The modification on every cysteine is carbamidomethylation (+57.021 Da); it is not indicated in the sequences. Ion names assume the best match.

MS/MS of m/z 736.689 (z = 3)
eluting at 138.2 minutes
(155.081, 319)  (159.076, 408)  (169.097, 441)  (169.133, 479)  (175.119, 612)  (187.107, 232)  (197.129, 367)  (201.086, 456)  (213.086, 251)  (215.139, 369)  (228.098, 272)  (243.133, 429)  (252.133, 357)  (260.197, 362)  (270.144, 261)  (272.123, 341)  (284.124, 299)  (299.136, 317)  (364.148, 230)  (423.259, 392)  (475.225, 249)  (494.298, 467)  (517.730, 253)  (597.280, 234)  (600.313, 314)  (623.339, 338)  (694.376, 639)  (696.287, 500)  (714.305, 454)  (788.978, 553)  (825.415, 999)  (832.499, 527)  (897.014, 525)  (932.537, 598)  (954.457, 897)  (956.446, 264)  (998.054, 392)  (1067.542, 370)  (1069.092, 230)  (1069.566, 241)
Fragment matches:
y(7): 825.42
y(8): 954.46
y(6): 694.38
y(4): 494.30
b(7): 714.31
b(2): 159.08
y(3): 423.26
y(9): 1067.54
y(2): 260.20
int PAT-H2O: 252.13
int AEA: 272.12
y(5): 623.34
b(4)-H2O: 299.14
b(3)-H2O: 228.10
int PAT: 270.14
int EAY: 364.15
Suggested sequence: TGSAYYAPATSAIEMAEAYLK
How sure: firm
Modified residues: none
Theoretical neutral mass: 2207.0456 Da
Matched intensity: 44%
Cleavages seen: 10 of 20
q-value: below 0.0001
Source protein: Malate dehydrogenase (mdh, Q5LXE1)
Species: Ruegeria pomeroyi
Measured neutral mass: 2207.045 Da

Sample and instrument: Organisms in this study: Alteromonas macleodii and Ruegeria pomeroyi DSS-3. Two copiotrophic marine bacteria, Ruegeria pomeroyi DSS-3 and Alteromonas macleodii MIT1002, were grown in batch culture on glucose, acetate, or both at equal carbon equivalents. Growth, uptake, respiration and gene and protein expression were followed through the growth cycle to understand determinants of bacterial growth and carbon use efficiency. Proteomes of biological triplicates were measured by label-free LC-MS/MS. Conditions of this sample: strain: DSS-3; material: cells; medium: glucose + acetate. Protease used: trypsin. Analysis was carried out on Orbitrap Fusion.